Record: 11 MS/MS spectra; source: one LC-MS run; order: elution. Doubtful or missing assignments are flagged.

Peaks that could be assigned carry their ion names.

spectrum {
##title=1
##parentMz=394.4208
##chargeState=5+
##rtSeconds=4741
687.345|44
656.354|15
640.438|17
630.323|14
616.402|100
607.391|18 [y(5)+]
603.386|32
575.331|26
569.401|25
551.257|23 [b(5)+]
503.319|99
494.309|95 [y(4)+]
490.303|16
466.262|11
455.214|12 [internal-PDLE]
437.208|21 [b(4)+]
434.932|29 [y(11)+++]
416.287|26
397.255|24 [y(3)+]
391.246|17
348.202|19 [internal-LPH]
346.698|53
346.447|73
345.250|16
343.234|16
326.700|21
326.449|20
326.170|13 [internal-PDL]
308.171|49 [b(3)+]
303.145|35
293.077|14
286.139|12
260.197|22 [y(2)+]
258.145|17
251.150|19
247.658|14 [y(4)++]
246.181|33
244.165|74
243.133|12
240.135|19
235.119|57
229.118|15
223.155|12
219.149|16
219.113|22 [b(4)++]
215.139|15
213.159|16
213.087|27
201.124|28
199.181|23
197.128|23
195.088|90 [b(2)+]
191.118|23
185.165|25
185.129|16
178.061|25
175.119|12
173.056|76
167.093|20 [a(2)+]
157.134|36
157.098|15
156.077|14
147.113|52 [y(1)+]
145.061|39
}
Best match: GHLENNPDLEKLLPHIK isolated at M+1 [high]

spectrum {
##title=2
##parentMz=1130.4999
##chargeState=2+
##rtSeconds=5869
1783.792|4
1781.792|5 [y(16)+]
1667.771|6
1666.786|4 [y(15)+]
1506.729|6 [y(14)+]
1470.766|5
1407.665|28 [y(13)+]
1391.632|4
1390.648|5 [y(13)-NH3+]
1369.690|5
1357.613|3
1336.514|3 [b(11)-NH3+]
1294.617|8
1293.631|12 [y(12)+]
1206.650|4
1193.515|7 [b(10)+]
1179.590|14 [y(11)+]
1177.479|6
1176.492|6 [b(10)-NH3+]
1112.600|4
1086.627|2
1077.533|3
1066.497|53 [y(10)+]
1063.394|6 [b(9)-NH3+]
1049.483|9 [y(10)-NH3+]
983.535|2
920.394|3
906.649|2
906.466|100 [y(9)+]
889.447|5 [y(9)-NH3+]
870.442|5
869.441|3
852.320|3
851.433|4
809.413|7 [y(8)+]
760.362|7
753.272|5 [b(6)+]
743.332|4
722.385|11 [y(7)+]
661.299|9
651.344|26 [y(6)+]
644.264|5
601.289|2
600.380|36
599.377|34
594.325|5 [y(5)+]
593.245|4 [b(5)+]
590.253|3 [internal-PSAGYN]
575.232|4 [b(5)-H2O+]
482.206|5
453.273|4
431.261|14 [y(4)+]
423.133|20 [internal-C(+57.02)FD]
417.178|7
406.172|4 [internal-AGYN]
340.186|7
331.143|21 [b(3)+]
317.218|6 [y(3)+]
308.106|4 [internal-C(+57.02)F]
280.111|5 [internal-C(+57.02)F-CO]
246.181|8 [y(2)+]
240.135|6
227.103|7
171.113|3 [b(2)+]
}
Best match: GLC(+57.02)FDC(+57.02)VNNLC(+57.02)PSAGYNAVK isolated at M+1 [high]

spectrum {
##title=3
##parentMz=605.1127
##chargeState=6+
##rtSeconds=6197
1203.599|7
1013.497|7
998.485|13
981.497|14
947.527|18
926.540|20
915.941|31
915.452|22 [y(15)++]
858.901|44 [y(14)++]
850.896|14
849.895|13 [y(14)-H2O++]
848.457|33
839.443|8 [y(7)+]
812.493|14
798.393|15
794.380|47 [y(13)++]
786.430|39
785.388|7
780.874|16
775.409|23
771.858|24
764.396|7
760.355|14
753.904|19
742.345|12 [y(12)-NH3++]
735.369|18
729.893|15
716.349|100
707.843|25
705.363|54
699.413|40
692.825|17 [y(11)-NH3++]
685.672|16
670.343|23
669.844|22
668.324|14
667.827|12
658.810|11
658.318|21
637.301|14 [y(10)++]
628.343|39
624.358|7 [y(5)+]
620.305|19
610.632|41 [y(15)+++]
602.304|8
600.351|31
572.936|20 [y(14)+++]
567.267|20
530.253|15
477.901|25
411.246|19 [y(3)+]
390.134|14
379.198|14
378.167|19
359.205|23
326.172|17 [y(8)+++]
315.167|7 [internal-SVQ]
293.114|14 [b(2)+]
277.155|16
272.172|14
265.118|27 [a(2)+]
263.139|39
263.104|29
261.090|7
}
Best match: EYYSEADASHC(+57.02)IQQIIESVQHC(+57.02)HTNNVVHR isolated at M+1 [fairly high]

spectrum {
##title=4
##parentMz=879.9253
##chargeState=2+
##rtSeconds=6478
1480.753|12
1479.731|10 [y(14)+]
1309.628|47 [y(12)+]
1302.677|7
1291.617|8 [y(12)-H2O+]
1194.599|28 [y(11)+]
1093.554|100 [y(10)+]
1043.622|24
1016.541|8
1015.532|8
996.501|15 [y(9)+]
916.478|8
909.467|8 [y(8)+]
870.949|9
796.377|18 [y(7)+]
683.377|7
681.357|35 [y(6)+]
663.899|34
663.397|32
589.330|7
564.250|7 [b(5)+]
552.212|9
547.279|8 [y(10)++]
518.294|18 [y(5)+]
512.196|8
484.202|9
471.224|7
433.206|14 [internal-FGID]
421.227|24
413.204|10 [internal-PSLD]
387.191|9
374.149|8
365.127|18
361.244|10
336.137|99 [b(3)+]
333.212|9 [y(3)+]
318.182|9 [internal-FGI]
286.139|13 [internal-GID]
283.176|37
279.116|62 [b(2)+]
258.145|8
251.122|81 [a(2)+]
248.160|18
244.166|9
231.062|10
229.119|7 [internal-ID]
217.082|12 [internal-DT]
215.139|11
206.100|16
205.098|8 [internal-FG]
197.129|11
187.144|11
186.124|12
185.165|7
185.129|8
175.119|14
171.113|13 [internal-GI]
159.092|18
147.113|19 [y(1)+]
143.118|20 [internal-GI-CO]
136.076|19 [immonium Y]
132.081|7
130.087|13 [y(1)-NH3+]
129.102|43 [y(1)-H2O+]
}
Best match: MFGIDTPSLDYGQSVK isolated at M+1 [high]

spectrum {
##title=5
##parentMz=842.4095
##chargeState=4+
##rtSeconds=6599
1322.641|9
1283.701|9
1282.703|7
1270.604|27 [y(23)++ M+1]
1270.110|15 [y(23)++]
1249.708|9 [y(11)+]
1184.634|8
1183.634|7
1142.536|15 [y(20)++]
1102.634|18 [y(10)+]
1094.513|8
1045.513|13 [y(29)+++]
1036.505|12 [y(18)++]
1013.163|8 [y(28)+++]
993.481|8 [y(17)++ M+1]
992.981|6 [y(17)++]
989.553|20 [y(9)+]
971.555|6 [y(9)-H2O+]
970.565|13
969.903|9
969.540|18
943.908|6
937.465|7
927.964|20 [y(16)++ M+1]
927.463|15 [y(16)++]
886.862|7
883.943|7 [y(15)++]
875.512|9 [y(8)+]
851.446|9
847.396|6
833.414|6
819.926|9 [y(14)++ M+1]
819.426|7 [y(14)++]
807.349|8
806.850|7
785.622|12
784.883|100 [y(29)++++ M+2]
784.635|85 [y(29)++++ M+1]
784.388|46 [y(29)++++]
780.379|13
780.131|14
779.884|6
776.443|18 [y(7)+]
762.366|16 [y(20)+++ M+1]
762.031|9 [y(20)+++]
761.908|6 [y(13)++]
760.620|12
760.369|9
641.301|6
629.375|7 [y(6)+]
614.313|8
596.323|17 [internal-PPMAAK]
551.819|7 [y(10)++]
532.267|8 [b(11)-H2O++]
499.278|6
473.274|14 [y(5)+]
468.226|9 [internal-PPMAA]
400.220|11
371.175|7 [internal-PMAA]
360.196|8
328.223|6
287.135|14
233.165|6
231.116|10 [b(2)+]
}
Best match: VMPPMAAKPASPDSMSEDC(+57.02)LFLNVFRPAGTK isolated at M+2 [high]

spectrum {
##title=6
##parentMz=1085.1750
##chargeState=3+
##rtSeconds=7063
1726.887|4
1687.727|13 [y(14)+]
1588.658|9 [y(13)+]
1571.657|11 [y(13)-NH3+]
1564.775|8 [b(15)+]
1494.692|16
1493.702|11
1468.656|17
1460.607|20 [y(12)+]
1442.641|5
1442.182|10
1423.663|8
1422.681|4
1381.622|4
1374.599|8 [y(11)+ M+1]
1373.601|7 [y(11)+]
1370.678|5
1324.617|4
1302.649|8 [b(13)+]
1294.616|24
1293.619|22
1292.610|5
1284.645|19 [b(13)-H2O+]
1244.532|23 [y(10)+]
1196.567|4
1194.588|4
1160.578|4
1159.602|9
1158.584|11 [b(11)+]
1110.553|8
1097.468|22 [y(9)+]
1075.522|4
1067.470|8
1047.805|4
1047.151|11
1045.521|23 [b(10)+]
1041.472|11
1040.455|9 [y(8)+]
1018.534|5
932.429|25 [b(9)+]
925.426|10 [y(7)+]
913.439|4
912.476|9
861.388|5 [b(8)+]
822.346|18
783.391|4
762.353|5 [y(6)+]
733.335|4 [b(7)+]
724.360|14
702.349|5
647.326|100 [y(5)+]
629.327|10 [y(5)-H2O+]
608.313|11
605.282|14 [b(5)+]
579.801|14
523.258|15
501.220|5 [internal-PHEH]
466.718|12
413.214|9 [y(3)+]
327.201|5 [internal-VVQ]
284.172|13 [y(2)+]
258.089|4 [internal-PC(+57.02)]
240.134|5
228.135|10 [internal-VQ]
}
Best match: LPC(+57.02)SFGAQALLGSYVVQSEFGDYDPHEHK isolated at M+2 [fairly high]

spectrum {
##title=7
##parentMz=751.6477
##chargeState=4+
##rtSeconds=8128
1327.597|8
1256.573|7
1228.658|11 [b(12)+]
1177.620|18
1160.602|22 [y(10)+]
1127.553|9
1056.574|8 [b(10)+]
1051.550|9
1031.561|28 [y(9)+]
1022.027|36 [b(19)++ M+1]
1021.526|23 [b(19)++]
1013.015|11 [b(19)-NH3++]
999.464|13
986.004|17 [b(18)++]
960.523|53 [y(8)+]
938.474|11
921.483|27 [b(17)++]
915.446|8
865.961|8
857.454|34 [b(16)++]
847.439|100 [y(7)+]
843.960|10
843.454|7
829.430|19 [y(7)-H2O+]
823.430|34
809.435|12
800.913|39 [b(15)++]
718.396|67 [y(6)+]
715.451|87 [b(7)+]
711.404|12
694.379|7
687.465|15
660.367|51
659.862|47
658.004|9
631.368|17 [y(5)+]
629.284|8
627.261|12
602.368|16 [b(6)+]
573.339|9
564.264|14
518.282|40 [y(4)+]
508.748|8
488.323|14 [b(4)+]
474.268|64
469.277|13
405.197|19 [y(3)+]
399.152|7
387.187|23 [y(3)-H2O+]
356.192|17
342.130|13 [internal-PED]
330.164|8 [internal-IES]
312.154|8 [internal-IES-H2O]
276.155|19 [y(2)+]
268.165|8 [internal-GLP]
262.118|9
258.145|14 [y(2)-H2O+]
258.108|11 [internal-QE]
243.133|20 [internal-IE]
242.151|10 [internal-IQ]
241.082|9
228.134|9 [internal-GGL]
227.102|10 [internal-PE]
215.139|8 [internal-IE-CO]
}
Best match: KIFVGGLPEDATKEDIQEAIESLLEEK isolated at M+2 [high]

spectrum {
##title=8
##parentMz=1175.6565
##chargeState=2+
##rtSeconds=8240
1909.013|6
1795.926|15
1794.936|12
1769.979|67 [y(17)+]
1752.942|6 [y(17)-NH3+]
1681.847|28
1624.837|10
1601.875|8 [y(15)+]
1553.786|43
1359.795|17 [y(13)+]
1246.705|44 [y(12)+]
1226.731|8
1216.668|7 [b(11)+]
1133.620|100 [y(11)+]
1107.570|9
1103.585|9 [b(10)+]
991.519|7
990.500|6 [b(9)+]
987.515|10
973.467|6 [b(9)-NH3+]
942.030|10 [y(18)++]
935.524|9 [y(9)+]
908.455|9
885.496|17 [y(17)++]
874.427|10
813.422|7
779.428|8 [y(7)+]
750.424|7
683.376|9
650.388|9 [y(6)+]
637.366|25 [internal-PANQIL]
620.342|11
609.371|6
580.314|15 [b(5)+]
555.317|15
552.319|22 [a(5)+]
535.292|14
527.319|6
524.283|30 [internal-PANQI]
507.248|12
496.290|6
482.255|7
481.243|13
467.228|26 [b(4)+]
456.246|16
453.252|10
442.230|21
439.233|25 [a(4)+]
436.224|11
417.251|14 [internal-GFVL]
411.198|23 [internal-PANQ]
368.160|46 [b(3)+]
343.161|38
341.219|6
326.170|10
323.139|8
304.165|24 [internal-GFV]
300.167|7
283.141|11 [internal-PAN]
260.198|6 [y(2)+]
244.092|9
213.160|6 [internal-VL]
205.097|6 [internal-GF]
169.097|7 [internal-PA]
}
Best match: YGFVLPANQILPTGVETFAAIK isolated at M+1 [fairly high]

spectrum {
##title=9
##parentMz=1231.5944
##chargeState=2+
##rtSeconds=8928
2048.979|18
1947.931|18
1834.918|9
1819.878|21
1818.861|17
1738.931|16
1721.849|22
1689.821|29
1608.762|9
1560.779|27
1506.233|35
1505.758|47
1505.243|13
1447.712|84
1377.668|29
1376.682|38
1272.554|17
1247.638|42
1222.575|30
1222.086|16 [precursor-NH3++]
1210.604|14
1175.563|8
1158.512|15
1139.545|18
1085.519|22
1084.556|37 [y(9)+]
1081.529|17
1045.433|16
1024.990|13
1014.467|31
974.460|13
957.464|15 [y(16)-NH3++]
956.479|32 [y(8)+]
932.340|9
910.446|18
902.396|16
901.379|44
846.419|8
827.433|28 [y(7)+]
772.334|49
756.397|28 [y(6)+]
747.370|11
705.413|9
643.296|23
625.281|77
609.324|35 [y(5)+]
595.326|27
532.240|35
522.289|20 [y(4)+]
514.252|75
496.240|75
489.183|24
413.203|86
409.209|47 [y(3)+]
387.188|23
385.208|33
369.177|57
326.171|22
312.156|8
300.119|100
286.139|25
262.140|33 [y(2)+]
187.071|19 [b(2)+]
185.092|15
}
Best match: ADQ(+0.98)LTEEQIAEFKEAFSLFDK isolated at M+2 [low]; else ADQLTEEQ(+0.98)IAEFKEAFSLFDK isolated at M+2 [very low]; else ADQLTEEQIAEFKEAFSLFDK isolated at M+3 [very low]

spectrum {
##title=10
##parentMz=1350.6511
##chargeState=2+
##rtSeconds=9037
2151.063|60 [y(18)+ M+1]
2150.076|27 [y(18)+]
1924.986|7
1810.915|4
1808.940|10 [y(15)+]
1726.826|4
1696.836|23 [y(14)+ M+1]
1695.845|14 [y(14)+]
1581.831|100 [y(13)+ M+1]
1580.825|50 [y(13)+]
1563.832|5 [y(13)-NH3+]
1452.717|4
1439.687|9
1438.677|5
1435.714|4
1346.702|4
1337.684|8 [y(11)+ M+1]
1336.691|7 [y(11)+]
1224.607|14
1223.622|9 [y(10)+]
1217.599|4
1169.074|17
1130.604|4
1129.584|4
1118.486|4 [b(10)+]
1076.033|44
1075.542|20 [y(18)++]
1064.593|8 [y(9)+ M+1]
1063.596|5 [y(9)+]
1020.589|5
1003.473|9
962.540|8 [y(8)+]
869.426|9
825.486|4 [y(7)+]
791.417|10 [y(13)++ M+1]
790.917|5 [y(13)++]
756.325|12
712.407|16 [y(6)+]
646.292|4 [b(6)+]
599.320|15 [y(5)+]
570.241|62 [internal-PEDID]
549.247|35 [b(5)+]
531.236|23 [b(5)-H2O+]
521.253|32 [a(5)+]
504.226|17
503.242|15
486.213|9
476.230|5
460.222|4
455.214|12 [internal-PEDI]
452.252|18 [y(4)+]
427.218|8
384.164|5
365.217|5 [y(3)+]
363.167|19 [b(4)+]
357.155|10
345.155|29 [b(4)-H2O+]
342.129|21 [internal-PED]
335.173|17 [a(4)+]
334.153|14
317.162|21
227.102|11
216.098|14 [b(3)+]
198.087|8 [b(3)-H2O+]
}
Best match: GGTFWPEDIDPFLC(+57.02)THILFSFAK isolated at M+2 [high]

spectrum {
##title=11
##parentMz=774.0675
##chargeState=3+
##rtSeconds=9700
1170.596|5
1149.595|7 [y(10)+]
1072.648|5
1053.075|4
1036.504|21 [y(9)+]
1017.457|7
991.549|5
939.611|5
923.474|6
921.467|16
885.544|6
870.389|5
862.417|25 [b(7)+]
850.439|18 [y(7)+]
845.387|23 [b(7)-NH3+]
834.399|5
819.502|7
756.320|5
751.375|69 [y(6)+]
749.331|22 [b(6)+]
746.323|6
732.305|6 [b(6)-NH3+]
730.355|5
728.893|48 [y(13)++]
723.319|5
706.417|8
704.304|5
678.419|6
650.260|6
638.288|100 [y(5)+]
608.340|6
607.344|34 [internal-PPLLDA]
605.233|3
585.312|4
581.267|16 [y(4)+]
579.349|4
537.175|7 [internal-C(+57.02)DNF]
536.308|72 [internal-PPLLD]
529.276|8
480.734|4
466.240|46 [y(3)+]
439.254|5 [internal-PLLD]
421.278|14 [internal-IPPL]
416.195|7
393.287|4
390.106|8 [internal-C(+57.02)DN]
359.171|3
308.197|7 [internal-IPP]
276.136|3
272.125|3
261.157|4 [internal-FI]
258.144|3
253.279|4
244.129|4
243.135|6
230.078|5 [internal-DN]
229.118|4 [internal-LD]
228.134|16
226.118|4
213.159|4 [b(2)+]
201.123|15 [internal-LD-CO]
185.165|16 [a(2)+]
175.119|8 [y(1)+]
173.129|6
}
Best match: LVC(+57.02)DNFIPPLLDAVLGDYQR isolated at M+2 [high]

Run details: Sample organism: Nematostella vectensis. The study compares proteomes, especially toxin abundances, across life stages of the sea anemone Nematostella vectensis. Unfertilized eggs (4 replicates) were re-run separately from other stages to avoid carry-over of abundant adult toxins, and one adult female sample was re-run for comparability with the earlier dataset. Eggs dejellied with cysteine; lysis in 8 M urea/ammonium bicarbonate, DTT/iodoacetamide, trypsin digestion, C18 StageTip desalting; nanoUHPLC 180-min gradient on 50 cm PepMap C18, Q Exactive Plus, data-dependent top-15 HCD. Digestion: trypsin. Fragmentation = HCD.